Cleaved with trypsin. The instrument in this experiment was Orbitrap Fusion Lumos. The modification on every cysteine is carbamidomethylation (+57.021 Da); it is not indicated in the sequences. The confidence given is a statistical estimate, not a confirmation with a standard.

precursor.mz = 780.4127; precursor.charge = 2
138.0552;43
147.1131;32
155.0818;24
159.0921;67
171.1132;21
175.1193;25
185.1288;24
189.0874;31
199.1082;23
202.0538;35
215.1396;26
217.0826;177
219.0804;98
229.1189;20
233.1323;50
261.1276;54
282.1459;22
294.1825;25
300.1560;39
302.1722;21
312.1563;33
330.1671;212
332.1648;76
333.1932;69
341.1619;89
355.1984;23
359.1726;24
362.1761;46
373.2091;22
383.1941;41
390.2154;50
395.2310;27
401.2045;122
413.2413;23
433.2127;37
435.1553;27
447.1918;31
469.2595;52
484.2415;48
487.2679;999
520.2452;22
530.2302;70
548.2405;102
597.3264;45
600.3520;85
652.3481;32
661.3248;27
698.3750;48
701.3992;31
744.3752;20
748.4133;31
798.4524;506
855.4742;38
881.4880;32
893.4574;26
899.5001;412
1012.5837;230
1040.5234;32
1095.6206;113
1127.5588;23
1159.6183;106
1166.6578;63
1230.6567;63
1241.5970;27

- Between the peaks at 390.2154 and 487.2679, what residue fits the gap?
  With a residue mass of 97.0528, proline (P) matches the gap of 97.0525.

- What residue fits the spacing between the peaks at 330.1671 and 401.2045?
  That is a gap of 71.0374, so it matches alanine (A) (residue mass 71.0371).

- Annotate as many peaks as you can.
  147.1131: y1 | 333.1932: y2 | 390.2154: y3 | 487.2679: y4 | 600.3520: y5 | 701.3992: y6 | 798.4524: y7 | 899.5001: y8 | 1012.5837: y9 | 1159.6183: y10 | 1230.6567: y11 | 217.0826: b2 | 330.1671: b3 | 401.2045: b4 | 548.2405: b5 | 661.3248: b6 | 469.2595: y4-H2O | 881.4880: y8-H2O | 1095.6206: y10-CH4SO | 1166.6578: y11-CH4SO | 312.1563: b3-H2O | 383.1941: b4-H2O | 484.2415: b5-CH4SO | 530.2302: b5-H2O | 597.3264: b6-CH4SO | 698.3750: b7-CH4SO | 189.0874: a2 | 302.1722: a3 | 373.2091: a4 | 520.2452: a5 | 748.4133: parent-CH4SO 2+ | 155.0818: internal-PG | 171.1132: internal-TP-CO | 185.1288: internal-LA | 199.1082: internal-TP | 215.1396: internal-IT | 219.0804: internal-AM(+15.99) | 229.1189: internal-N(+0.98)L | 233.1323: internal-M(+15.99)I-CO | 261.1276: internal-M(+15.99)I | 300.1560: internal-N(+0.98)LA | 332.1648: internal-LAM(+15.99) | 341.1619: internal-PGW | 362.1761: internal-M(+15.99)IT | 413.2413: internal-ITPT | 433.2127: internal-AM(+15.99)IT | 447.1918: internal-N(+0.98)LAM(+15.99) | 652.3481: internal-PTIPGW | 159.0921: imm(W)

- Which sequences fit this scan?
  TN(+0.98)LAM(+15.99)ITPTIPGWK, secure, 98%